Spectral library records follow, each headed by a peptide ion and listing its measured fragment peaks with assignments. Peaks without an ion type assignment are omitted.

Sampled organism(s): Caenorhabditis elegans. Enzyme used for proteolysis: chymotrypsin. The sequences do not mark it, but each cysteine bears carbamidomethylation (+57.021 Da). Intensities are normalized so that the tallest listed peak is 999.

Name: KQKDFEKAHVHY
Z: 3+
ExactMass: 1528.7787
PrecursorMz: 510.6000
mz: [136.08,182.08,209.10,209.14,237.13,239.15,244.13,257.16,278.14,301.13,308.17,319.14,418.21,436.27,482.27,520.24,626.31,692.34,754.40,776.39,865.43,883.44,1030.52,1145.54,1183.66,1194.63,1211.65,1273.64,1320.72,1331.69,1348.71,1384.67]
y: [388,248,124,117,231,289,75,84,60,163,162,999,177,103,63,60,241,89,266,139,66,72,138,196,145,81,111,122,167,92,95,180]
annotation: ["immonium Y","y_1","int(AH)","int(HV-CO)","int(HV)","b_2-H2O","int(KD)","b_2","y_4^2","y_2-H2O","int(AHV)","y_2","y_3","int(KAHV)","b_4-H2O","int(KDFE)","y_5","y_11-H2O^2","y_6","b_6","y_7-H2O","y_7","y_8","y_9","a_10","b_10-NH3","b_10","y_10","a_11","b_11-NH3","b_11","y_11-NH3"]
Estimated probability: 0.99

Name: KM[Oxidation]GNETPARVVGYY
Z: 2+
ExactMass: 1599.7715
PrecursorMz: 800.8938
mz: [136.08,212.14,345.14,501.25,827.43,924.50,1025.54,1154.59,1268.62,1308.62,1325.65,1408.69,1472.68]
y: [229,268,95,84,124,999,524,310,332,94,900,682,147]
annotation: ["immonium Y","b_2-CH4SO","y_2","b_9^2","y_7","y_8","y_9","y_10","y_11","y_12-NH3","y_12","y_13-CH4SO","y_13"]
Estimated probability: 0.99

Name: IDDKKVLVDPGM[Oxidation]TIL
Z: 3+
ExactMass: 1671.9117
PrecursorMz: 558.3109
mz: [155.08,185.09,185.16,187.14,201.12,213.09,213.16,215.14,229.12,244.13,245.19,270.11,302.12,328.19,344.14,403.16,417.14,681.39,699.40,812.49,911.56,1008.57,1026.58,1152.66,1180.66,1263.70,1327.69,1400.75,1410.73,1428.74]
y: [98,94,158,164,154,98,126,63,207,131,111,116,254,72,87,153,148,83,395,214,396,86,993,62,999,108,235,67,185,67]
annotation: ["int(PG)","int(DP-CO)","int(VL-CO)","int(TI-CO)","a_2","int(DP)","int(VL)","int(TI)","b_2","int(DK)","y_2","int(DPG)","int(PGM[Oxidation])","int(LVD)","b_3","int(PGM[Oxidation]T)","int(DPGM[Oxidation])","b_6-H2O","b_6","b_7","b_8","b_9-H2O","b_9","a_11","b_11","b_12-CH4SO","b_12","a_13","b_13-H2O","b_13"]
Estimated probability: 0.98

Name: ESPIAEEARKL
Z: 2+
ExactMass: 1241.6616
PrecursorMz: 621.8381
mz: [173.09,183.15,185.09,199.07,201.09,211.14,217.08,260.20,282.18,296.12,314.14,399.23,409.21,416.30,427.22,470.31,480.24,487.34,616.38,727.41,745.42,798.45,816.46,929.54,1026.60,1113.63]
y: [18,446,36,90,21,160,71,24,61,136,24,23,59,22,18,22,29,164,169,31,310,25,999,250,461,25]
annotation: ["int(AE-CO)","int(PI-CO)","int(SP)","b_2-H2O","int(AE)","int(PI)","b_2","y_2","int(PIA)","b_3-H2O","b_3","a_4","b_4-H2O","y_3","b_4","y_4-NH3","b_5-H2O","y_4","y_5","y_6-H2O","y_6","y_7-H2O","y_7","y_8","y_9","y_10"]
Estimated probability: 0.99